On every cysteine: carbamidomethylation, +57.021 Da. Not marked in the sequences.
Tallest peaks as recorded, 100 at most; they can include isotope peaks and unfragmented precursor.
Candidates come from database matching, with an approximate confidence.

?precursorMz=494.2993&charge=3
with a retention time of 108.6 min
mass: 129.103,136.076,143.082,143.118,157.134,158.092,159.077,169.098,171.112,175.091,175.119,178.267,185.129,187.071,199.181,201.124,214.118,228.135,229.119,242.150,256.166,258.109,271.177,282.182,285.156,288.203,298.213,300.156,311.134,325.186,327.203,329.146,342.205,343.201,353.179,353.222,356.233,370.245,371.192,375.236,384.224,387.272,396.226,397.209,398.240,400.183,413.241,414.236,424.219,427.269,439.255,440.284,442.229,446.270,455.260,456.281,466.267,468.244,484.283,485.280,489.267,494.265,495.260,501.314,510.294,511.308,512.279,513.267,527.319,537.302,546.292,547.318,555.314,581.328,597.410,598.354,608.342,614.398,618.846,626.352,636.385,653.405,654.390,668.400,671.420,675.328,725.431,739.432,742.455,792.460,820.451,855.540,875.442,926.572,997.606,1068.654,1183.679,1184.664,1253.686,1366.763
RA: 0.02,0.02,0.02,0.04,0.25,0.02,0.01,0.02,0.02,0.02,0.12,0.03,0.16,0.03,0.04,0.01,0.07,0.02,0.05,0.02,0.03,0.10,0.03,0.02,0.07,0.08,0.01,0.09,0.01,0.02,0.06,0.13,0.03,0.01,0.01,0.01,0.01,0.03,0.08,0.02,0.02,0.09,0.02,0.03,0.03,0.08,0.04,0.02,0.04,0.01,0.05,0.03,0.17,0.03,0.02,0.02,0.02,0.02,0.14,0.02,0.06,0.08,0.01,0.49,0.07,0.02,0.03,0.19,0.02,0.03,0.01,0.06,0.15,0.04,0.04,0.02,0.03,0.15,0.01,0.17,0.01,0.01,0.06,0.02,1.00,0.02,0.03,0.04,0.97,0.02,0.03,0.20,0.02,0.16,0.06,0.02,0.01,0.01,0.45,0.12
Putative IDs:
#1 ALLDAAAIAGLNVLR - almost certain, 99%
Calculated mass: 1479.8773 Da
Precursor mass error: -0.8 ppm
Observed mass: 1479.876 Da
Order taken from the database: A1-L2
Annotated peaks:
143.082 int. AA
143.118 int. GL-CO
157.134 a2
158.092 y1-NH3
159.077 int. DA-CO
171.112 int. GL
175.119 y1
185.129 b2
187.071 int. DA
201.124 int. LD-CO
214.118 int. NV
228.135 int. LN
229.119 int. LD
242.150 int. IAG
256.166 int. AAI
258.109 int. DAA
271.177 y2-NH3
285.156 int. GLN
288.203 y2
298.213 b3
300.156 int. LDA
327.203 int. LNV
329.146 int. DAAA
342.205 int. LLD
370.245 y3-NH3
371.192 int. LDAA
384.224 int. GLNV
387.272 y3
413.241 b4
440.284 int. LNVL
466.267 b5-H2O
501.314 y4
527.319 a6
537.302 b6-H2O
555.314 b6
598.354 a7
608.342 b7-H2O
614.398 y5
626.352 b7
654.390 y6-NH3
671.420 y6
725.431 y7-NH3
739.432 b8
742.455 y7
792.460 b9-H2O
855.540 y8
926.572 y9
1068.654 y11
1183.679 y12

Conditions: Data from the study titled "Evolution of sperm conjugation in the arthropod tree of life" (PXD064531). Conditions of this sample: organism: Cuerna striata; material: spermatostyles (pooled from several males); extract: SDS-PAGE gel slice, in-gel tryptic digest; fraction: gel slice 2. Protein digestion was performed with trypsin. For these measurements the instrument was Orbitrap Fusion Lumos.